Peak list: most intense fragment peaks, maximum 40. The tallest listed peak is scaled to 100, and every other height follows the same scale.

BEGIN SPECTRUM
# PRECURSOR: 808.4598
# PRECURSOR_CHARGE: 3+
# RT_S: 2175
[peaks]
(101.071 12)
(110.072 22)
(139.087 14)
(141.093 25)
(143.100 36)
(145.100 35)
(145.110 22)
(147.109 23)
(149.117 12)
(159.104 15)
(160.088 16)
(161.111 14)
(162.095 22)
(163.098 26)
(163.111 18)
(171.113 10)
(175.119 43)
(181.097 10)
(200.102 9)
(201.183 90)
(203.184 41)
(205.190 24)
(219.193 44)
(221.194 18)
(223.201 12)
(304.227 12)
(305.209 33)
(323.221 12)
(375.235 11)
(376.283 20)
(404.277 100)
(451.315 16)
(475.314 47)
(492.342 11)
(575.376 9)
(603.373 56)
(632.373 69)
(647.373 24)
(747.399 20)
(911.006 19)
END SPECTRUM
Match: [iTRAQ8plex]-VAQPTITDNK[iTRAQ8plex]DGTVTVR (confident)
Modifications: an iTRAQ 8-plex tag on the N-terminus and an iTRAQ 8-plex tag on K10
Elemental formula: C90[13C]14H179N29[15N]2O34
Theoretical neutral mass: 2422.3641 Da
Error: -2.7 ppm
Bond coverage: 8 of 16
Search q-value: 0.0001
Taxon: Homo sapiens
Residues whose order the peaks leave open: P4-D8, N9-K10, G12-V14, T15-V16
Identified fragments: 175.12 = y1 +R; 375.24 = y3 +TV; 632.37 = y6 +GTV; 747.40 = y7 +D; 647.37 = y9(2+) +NK[iTRAQ8plex]; 911.01 = y14(2+); 404.28 = b1 +[iTRAQ8plex]-V; 475.31 = b2 +A; 603.37 = b3 +Q; 376.28 = a1; 575.38 = a3; 101.07 = Imm-Q

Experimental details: The sample analysed here came from Homo sapiens. Experimental condition: material: uterosacral ligament connective tissue. The digesting enzyme was trypsin. MS used: Q Exactive.